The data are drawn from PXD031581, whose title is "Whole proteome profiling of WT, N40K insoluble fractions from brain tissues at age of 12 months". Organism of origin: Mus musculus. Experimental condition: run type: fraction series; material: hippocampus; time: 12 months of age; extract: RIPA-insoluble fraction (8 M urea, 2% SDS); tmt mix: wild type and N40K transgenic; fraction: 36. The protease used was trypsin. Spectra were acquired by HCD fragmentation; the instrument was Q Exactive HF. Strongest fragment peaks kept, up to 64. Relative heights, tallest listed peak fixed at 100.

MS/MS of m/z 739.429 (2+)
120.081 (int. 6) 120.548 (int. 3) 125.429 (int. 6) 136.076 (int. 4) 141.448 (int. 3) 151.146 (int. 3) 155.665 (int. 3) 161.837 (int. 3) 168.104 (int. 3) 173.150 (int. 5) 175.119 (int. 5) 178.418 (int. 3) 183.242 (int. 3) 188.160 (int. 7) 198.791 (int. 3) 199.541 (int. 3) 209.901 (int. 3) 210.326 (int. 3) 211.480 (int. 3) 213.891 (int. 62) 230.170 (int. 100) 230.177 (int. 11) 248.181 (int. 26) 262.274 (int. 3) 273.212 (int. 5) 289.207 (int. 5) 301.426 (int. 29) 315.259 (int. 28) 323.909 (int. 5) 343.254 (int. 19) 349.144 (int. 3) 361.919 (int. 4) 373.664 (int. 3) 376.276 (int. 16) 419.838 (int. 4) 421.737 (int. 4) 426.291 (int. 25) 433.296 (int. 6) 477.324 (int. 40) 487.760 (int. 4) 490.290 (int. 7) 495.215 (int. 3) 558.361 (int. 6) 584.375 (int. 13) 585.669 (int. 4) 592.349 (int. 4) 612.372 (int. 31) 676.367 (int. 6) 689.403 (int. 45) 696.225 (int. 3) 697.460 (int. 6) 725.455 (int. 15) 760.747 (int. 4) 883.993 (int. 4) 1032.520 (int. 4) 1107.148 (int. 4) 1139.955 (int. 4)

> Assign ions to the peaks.
230.170: intact tag, 689.403: y4, 477.324: y2, 612.372: b3-64, 315.259: a1, 426.291: b2-64, 343.254: b1, 376.276: y1, 725.455: b4-64, 490.290: b2, 676.367: b3, 592.349: y3

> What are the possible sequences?
(+229.16)-LM(+15.99)WIPDTK(+229.16)
Match confidence: 0.99

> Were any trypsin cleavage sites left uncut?
Zero.